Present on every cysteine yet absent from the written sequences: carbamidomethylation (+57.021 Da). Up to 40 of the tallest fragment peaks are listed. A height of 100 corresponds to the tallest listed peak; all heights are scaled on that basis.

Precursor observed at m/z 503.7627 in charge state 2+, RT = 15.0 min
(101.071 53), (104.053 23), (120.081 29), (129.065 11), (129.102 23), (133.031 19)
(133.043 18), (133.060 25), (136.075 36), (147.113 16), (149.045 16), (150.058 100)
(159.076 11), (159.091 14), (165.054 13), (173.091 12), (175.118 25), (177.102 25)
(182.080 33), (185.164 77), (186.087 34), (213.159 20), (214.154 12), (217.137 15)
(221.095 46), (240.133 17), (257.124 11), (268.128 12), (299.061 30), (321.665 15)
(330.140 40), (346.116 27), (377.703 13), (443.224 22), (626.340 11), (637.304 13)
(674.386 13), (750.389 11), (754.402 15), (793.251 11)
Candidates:
- IMRPQQAY (55%)
- anything else (45%)
Neutral mass: 1005.511 Da
Interpreted peaks: y1 (182.080) | b5 (626.340) | b6 (754.402) | b6++ (377.703) | a2 (217.137) | imm(Q) (101.071) | imm(M) (104.053) | imm(Y) (136.075)

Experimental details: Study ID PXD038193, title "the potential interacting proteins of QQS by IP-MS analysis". The sample was taken from Arabidopsis thaliana. Recorded for this sample: material: anthers; time: flower stage 12-15; genotype: QQS overexpression (35S:QQS-GFP); extract: anti-GFP immunoprecipitation. Peptides were generated by digestion with trypsin. Spectra from LTQ, fragmentation method HCD.